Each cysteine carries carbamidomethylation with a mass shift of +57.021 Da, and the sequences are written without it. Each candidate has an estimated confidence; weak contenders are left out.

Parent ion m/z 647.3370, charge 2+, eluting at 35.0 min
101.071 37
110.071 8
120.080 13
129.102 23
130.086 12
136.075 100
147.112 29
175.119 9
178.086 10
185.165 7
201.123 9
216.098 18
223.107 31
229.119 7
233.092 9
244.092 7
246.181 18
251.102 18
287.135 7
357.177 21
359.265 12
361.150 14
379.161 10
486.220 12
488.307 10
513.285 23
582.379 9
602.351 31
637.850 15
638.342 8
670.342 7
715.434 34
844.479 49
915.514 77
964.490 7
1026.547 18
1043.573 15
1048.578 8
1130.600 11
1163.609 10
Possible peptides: {"YSQAEINELVK": "near certain, 99%"}
Elemental formula: C57H92N14O20
Theoretical neutral mass: 1292.6612 Da
Error: -1.4 ppm
Share of listed intensity explained: 84%
Bonds covered: 10 of 10
Measured neutral mass: 1292.659 Da
Order not shown by the fragments: none
Peak assignments: imm(Q) 101.071, y(1)-H2O 129.102, y(1)-NH3 130.086, imm(Y) 136.075, y(1) 147.112, internal SQ 216.098, a(2) 223.107, b(2)-H2O 233.092, internal NE 244.092, y(2) 246.181, b(2) 251.102, internal SQA 287.135, internal EIN 357.177, y(3) 359.265, b(3)-H2O 361.150, b(3) 379.161, internal EINE 486.220, y(4) 488.307, y(9)-H2O++ 513.285, y(5) 602.351, y(6) 715.434, y(7) 844.479, y(8) 915.514, y(9)-NH3 1026.547, y(9) 1043.573, y(10) 1130.600

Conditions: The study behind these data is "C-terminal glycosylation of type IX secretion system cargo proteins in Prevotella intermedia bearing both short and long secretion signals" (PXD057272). The sample is from Prevotella intermedia ATCC 25611 = DSM 20706. Conditions of this sample: strain: ATCC 25611; medium: brain-heart infusion and tryptic soy broth with hemin, vitamin K and cysteine; time: 24 h growth. The digestion used trypsin. Instrument of acquisition: Orbitrap Fusion Lumos.